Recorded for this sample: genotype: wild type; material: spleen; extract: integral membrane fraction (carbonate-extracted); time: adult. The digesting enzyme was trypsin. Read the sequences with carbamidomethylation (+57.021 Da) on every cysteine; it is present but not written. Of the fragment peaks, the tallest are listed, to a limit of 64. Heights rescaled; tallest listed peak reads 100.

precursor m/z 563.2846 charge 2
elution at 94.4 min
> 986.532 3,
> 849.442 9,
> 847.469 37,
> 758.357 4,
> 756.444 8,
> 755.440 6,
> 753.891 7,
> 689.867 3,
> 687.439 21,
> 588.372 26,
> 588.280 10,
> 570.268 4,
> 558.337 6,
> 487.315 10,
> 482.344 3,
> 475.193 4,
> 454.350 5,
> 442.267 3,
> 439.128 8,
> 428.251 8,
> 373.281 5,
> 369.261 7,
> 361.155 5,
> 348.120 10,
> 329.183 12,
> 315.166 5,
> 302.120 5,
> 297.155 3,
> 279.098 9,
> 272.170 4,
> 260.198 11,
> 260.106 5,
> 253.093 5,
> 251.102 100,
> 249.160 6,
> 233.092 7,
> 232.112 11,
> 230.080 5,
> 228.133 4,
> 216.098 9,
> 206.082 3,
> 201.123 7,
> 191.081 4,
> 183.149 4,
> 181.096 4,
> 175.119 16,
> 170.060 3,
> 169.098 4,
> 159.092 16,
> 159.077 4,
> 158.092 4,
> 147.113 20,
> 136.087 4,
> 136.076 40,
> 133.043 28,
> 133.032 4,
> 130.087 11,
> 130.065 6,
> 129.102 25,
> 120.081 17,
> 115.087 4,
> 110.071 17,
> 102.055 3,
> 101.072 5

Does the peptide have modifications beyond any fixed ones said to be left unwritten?
None.

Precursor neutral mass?
First m/z − 1.00728, then × 2: 1124.555 Da.

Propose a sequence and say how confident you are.
1) DYCVTNLIK [0.99]

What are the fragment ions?
y1-H2O	129.102
y1-NH3	130.087
imm. C(cam)	133.043
imm. Y	136.076
y1	147.113
int VT	201.123
int TN	216.098
int NL	228.133
int CV-CO	232.112
a2	251.102
int CV	260.106
y2	260.198
b2	279.098
int VTN-H2O	297.155
int VTN	315.166
int TNL	329.183
int CVT	361.155
y3	373.281
int VTNL	428.251
b3	439.128
int TNLI	442.267
int CVTN	475.193
y5	588.372
y6	687.439
y7	847.469

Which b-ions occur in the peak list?
b2 and b3.